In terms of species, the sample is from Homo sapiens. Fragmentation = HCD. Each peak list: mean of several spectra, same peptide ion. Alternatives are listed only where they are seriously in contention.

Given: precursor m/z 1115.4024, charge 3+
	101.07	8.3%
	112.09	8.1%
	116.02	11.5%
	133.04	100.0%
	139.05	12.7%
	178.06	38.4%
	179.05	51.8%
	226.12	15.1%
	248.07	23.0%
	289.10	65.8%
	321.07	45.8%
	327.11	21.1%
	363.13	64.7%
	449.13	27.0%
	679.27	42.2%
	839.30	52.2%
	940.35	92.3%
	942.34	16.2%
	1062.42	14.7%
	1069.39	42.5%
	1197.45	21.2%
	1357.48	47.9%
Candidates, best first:
1. VSSC[+57.0215]C[+57.0215]GSVC[+57.0215]SDQGC[+57.0215]SQDLC[+57.0215]QETC[+57.0215]C[+57.0215]RPSC[+57.0215]: high, 90%
Monoisotopic mass: 3343.1855 Da; Backbone bonds with an ion: 8 of 27; From protein: Keratin-associated protein 4-7 (KRTAP4-7, Q9BYR0); Stretches of unproven order: V1-L18, C24-R25, P26-S27
Marked peaks: 133.04 is immonium C(cam); 940.35 is y7; 289.10 is int. C[+57.0215]Q; 363.13 is y3; 839.30 is y6; 179.05 is y1; 1357.48 is y10; 321.07 is int. C[+57.0215]C[+57.0215]; 1069.39 is y8; 679.27 is y5; 248.07 is y2-H2O; 1197.45 is y9; 101.07 is immonium Q; 112.09 is immonium R-NH3